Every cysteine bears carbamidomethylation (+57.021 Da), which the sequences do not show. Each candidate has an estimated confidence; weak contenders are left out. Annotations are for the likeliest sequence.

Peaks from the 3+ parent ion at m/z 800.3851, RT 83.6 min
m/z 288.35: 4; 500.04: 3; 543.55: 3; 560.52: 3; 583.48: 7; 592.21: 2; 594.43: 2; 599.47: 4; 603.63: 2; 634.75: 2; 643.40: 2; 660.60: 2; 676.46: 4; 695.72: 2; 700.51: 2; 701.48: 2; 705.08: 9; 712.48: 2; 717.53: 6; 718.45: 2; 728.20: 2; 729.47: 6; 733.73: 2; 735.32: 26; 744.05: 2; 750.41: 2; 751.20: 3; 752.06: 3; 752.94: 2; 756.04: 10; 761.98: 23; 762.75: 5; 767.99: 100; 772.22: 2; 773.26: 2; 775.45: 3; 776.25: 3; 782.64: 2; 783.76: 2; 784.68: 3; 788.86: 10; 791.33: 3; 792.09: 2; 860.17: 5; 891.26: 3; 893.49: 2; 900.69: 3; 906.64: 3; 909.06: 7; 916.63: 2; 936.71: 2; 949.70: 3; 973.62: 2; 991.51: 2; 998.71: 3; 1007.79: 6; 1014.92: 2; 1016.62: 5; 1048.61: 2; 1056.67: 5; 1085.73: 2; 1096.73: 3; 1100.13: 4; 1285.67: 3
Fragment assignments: y2 288.35, y6 660.60, y7 717.53, y10 1016.62, y13++ 676.46, y14++ 705.08, y18++ 909.06, y21++ 1100.13, b5 583.48, b9 991.51, b10 1048.61, b19++ 949.70, b21++ 1056.67, y7-NH3 700.51, y10-H2O 998.71, y11-H3PO4 1085.73, y11-H3PO4++ 543.55, y19-H3PO4++ 916.63, b13-H3PO4 1285.67, b21-H3PO4++ 1007.79, prec-H3PO4+++ 767.99, y7 isotope 718.45
Proposed sequence: TVIRLPS[+79.9663]GSGPAS[+79.9663]PTTGSAVDIR (0.65) / TVIRLPSGS[+79.9663]GPAS[+79.9663]PTTGSAVDIR (0.30)
From protein: AHNAK nucleoprotein (Ahnak, E9Q616)
Position in protein: 205-227
Protein's organism: Mus musculus

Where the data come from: Organism(s): Mus musculus. The study asks how aging changes the heart proteome and phosphoproteome in mice, and whether the mitochondria-targeted peptide elamipretide (SS-31) reverses these changes. Hearts from young mice, old mice, and old mice treated with elamipretide for 8 weeks were analysed by label-free shotgun proteomics. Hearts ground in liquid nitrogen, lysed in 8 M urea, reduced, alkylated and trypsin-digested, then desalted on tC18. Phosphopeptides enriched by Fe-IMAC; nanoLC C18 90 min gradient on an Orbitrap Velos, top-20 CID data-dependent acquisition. Experimental condition: material: heart; extract: phosphopeptide enrichment (Fe-IMAC); method: LTQ Orbitrap Velos, CID ion trap MS/MS. Protein cleavage by trypsin. Fragmentation | CID. Fragment masses are of low resolution, good to about 0.5 m/z.